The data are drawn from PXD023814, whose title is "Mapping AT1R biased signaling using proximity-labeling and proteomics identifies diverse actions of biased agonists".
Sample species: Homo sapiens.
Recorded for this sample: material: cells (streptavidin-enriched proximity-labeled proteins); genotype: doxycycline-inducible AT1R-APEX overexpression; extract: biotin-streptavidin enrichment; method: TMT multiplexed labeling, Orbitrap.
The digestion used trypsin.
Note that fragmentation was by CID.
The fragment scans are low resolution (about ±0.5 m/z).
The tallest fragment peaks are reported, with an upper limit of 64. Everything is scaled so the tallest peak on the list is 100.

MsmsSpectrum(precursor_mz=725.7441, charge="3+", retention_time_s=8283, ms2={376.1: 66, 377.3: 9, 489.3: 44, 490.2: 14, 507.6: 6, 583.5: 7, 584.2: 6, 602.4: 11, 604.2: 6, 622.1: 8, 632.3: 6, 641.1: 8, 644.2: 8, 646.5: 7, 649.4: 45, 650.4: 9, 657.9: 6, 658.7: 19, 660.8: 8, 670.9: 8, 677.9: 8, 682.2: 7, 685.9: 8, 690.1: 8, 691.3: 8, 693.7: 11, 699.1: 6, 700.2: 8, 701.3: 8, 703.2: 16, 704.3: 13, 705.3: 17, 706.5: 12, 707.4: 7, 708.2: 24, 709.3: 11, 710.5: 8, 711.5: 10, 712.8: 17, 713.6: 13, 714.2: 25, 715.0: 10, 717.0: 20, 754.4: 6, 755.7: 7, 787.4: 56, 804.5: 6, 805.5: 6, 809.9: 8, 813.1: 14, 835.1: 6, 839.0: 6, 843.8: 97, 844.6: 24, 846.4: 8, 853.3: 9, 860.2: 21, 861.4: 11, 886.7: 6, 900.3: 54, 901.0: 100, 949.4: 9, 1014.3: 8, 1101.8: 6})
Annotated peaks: [(376.1, "y1+ +K[TMT6plex]"), (489.3, "y2+ +I"), (602.4, "y3+ +L"), (860.2, "y5+ +EE"), (1014.3, "b7+"), (507.6, "b7++"), (658.7, "b10++ +STI"), (787.4, "b12++ +EE"), (843.8, "b13++ +L"), (900.3, "b14++ +I"), (584.2, "y3-H2O+"), (649.4, "b10-H2O++"), (377.3, "y1+ 13C"), (490.2, "y2+ 13C"), (861.4, "y5+ 13C")]
Proposed sequence: [TMT6plex]-GEEQVELSTIEELIK[TMT6plex]
Conf.: 99%
Competing matches: nothing close
Mods: a TMT 6/10/11-plex tag on the N-terminus and a TMT 6/10/11-plex tag on K15 | Chemical formula: C90[13C]8H165N19[15N]2O33 | Calculated mass: 2174.2088 Da | Mass error: +0.8 ppm | Bond coverage: 5 of 14 | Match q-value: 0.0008 | Source protein: Phospholipid transfer protein C2CD2L (C2CD2L, O14523) | Location: 229-243